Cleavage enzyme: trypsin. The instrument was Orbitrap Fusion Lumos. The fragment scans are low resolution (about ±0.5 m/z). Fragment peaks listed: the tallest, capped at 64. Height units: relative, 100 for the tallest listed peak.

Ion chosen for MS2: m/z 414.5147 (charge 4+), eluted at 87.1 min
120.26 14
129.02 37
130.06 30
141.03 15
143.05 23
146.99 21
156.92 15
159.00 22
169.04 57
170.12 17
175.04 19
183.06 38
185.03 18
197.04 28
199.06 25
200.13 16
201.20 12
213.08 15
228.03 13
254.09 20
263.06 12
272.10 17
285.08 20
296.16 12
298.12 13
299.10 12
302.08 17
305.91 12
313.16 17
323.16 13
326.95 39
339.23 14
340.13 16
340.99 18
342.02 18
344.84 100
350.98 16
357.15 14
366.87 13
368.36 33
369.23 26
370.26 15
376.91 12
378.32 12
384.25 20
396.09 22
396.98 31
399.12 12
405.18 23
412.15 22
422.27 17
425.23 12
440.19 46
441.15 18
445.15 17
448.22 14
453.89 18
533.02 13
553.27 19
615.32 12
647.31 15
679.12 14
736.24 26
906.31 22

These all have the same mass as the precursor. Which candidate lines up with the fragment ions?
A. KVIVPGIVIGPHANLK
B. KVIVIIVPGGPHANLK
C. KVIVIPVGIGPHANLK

Option: C; peptide: KVIVIPVGIGPHANLK. Matched ions (b and y): 11 for A, 11 for B and 13 for C.

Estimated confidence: near certain, 99%
Ions assigned: y1 146.99, y4 445.15, y6^2+ 340.13, y7 736.24, y8^2+ 425.23, y9 906.31, y9^2+ 453.89, y11^3+ 368.36, b2 228.03, b4 440.19, b5 553.27, y1-H2O 129.02, b3-H2O 323.16, a3 313.16, b4 13C 441.15